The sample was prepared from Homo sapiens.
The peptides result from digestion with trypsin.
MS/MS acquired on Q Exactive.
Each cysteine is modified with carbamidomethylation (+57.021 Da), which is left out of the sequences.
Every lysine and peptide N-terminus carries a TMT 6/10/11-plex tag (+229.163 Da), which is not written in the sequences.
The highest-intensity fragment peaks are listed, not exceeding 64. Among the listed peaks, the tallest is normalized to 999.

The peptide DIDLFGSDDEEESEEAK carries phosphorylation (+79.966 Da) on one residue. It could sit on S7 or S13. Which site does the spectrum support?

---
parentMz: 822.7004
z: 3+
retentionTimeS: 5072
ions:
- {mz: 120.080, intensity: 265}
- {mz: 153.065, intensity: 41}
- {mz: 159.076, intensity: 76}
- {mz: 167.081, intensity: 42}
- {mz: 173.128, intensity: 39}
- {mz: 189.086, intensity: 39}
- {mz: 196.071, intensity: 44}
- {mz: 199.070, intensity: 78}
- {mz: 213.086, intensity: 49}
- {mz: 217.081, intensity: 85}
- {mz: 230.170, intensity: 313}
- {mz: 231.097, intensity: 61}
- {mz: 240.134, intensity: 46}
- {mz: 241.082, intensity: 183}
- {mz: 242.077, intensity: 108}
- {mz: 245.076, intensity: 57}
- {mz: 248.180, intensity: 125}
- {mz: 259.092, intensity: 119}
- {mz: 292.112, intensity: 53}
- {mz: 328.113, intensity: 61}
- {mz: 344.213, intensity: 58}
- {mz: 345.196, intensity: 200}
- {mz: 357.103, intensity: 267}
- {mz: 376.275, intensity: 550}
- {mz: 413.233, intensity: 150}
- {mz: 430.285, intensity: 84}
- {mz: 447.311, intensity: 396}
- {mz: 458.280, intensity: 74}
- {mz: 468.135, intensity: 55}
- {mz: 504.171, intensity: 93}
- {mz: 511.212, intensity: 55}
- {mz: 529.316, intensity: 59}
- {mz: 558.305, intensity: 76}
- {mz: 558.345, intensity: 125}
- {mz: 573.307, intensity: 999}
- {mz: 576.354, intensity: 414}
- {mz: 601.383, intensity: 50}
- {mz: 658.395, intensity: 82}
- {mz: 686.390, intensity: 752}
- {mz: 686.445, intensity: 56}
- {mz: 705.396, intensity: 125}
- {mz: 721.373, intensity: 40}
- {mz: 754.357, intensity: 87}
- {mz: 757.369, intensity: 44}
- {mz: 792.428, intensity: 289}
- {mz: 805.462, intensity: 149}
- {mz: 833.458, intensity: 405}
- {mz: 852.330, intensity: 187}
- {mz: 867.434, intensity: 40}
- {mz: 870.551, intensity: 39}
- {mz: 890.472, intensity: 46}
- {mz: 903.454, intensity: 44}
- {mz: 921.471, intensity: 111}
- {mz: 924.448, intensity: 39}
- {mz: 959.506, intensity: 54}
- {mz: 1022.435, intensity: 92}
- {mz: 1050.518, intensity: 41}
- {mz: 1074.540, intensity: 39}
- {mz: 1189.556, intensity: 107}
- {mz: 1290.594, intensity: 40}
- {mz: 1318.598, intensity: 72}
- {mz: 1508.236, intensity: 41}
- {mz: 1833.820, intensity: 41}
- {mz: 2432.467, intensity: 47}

The site is S7, that is, DIDLFGS(ph)DDEEESEEAK. The assignment to S7 agrees with y5 at 792.428, y6 at 921.471 and y7 at 1050.518, while the assignment to S13 does not.

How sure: 99%
Assignments: 376.28: y1 | 447.31: y2 | 576.35: y3 | 705.40: y4 | 792.43: y5 | 921.47: y6 | 1050.52: y7 | 345.20: b1 | 458.28: b2 | 573.31: b3 | 686.39: b4 | 833.46: b5 | 890.47: b6 | 558.35: y3-H2O | 903.45: y6-H2O | 959.51: b7-H3PO4 | 1189.56: b9-H3PO4 | 1318.60: b10-H3PO4 | 430.29: a2 | 658.40: a4 | 805.46: a5 | 189.09: ES-CO internal | 199.07: ES-H2O internal | 217.08: ES internal | 231.10: EE-CO internal | 241.08: EE-H2O internal | 245.08: DE internal | 259.09: EE internal | 120.08: imm F | 230.17: whole tag